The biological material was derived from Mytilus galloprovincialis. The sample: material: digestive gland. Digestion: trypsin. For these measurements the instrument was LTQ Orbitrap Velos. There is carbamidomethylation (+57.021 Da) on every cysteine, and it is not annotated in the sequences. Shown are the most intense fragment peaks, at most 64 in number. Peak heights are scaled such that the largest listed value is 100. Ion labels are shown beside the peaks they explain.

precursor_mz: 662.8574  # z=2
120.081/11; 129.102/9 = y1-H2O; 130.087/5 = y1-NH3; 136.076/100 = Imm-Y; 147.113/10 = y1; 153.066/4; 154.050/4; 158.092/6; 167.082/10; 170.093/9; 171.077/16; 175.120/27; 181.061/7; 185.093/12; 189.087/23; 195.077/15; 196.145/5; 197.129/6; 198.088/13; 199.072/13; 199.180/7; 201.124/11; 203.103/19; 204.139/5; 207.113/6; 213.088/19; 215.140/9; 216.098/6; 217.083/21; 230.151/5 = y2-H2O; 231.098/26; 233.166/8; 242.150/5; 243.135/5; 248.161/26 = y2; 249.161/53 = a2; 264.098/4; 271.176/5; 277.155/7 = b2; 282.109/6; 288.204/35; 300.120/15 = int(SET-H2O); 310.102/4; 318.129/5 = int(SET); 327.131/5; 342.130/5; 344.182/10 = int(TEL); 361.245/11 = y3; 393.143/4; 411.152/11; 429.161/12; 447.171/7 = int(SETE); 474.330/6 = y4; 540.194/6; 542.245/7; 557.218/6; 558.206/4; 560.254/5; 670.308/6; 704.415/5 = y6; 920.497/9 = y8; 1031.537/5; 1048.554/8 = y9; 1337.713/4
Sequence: YLQSETELITK
Probability: 99%
Runners-up: -
Modified residues: none | Calculated mass: 1323.6922 Da | Precursor error: +6.1 ppm | Intensity explained: 39% | Protein match: Eukaryotic translation initiation factor 3 subunit E (MGAL_10B018328, A0A8B6E095) | Location: 84-94 | Neutral mass: 1323.700 Da | Order not shown by the fragments: Y1-L2, S4-E5, T6-E7